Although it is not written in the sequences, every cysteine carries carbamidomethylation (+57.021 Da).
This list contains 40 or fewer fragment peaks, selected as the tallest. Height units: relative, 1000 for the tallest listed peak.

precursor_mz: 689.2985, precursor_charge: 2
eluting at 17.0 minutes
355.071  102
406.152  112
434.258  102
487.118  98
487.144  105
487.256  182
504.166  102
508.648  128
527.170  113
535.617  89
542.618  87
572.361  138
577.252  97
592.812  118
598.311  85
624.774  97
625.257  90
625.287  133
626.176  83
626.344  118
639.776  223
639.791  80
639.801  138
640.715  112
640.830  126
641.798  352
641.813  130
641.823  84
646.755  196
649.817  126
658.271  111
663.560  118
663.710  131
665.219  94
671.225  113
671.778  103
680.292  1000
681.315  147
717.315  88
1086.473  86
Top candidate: EY[Phospho]NFTRPNEK
Match confidence: probable
Alternatives: none
Modifications: phosphorylation on Y2
Share of listed intensity explained: 26%
Bond coverage: 3 of 9
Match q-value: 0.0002
From protein: BTB/POZ domain-containing protein KCTD20 (KCTD20, Q7Z5Y7)
Position in protein: 152-161
Taxon: Homo sapiens
Precursor neutral mass: 1376.582 Da
Order taken from the database: Y2-N3, F4-R6, P7-K10
Matched peaks: 487.256 y(4), 624.774 y(9)^2, 487.118 b(3), 355.071 b(2)-H2O, 680.292 prec-H2O^2

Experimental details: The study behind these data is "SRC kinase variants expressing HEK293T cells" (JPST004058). The sample was prepared from Homo sapiens. The protease used was trypsin.